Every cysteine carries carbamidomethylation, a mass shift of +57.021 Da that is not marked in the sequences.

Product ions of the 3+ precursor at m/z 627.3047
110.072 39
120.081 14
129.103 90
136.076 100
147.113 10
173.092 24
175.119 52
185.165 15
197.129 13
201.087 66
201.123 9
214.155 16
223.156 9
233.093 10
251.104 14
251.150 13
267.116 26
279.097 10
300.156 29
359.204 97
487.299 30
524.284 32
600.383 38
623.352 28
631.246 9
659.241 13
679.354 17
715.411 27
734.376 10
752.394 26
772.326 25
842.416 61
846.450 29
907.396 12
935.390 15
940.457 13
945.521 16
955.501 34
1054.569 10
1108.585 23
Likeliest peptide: YDNEHLYVMDIKPSR (99%)
PTMs: none | Chemical formula: C83H126N22O26S | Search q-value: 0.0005 | Measured neutral mass: 1878.892 Da | Order taken from the database: Y1-D2, N3-H5, P13-S14
Assignments: 175.119 (y1); 359.204 (y3); 487.299 (y4); 600.383 (y5); 715.411 (y6); 846.450 (y7); 945.521 (y8); 1108.585 (y9); 279.097 (b2); 659.241 (b5); 772.326 (b6); 935.390 (b7); 251.104 (a2); 631.246 (a5); 907.396 (a7); 940.457 (precursor^2); 223.156 (internal HL-28); 251.150 (internal HL); 110.072 (Imm-H); 136.076 (Imm-Y)

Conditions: Organisms in this study: Spodoptera frugiperda and Trichoplusia ni. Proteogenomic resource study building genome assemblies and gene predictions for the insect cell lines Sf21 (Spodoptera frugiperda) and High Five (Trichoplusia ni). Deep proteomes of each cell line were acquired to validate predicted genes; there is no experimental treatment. Experimental condition: strain: Sf21; material: cells; extract: tryptic peptides, high pH reversed-phase prefractionated; method: MaxQuant Andromeda peak list, HCD FTMS. The enzyme used for digestion was trypsin. The peak lists were processed by MaxQuant, which moves fragments of known charge to their 1+ m/z.